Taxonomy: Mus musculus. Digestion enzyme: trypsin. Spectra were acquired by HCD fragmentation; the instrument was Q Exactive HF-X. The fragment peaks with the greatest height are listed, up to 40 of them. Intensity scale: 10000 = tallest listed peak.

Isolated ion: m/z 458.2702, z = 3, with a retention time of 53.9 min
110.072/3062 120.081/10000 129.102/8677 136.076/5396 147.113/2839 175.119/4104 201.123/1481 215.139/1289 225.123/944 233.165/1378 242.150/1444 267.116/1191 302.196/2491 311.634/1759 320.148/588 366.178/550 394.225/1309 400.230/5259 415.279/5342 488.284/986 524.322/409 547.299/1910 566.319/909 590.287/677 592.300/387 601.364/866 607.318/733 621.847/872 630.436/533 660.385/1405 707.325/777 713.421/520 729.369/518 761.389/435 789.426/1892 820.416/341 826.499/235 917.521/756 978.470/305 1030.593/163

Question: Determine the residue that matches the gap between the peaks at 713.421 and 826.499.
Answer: Spacing 113.078 -> leucine or isoleucine (L/I), residue mass 113.084.

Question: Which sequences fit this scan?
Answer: LQTLKELFPQR (confidence 0.99)

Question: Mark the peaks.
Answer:
imm(F): 120.081
y1: 175.119
internal TL: 215.139
b2-NH3: 225.123
b2: 242.150
y3: 400.230
y4: 547.299
y10-NH3++: 621.847
y5: 660.385
b6: 713.421
y6: 789.426
b7: 826.499
y7: 917.521

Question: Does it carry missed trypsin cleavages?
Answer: 1: after K5.

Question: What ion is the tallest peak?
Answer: The peak at m/z 120.081 is assigned to imm(F), which represents the immonium ion of phenylalanine.

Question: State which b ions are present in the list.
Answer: b2, b6 and b7.